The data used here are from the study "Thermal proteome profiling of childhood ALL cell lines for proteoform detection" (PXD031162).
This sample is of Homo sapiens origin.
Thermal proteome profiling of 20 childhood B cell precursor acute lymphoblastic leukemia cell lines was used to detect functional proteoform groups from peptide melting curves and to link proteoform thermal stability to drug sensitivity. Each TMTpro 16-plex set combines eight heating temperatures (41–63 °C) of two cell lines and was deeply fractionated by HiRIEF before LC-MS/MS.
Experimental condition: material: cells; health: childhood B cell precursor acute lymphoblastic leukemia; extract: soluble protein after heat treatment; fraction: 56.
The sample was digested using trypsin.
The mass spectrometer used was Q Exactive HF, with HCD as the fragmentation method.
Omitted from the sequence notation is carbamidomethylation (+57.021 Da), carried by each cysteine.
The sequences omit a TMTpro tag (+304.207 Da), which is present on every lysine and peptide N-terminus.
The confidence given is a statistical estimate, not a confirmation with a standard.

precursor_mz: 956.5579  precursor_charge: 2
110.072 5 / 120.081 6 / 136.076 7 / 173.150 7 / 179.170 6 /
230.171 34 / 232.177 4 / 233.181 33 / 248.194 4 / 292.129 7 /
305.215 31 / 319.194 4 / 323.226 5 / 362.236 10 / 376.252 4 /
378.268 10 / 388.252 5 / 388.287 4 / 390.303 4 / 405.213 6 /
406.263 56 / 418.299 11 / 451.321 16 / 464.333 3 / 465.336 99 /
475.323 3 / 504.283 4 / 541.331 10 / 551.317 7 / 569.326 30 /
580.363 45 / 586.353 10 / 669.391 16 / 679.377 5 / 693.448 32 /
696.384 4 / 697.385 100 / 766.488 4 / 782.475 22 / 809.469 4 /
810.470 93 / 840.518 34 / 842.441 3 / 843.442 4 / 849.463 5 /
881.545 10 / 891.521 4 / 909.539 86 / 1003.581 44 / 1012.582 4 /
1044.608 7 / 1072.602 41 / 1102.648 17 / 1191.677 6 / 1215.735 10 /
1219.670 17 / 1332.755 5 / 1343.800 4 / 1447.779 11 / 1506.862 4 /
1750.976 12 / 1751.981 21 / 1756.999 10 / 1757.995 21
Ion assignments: -
Assignment: no reliable match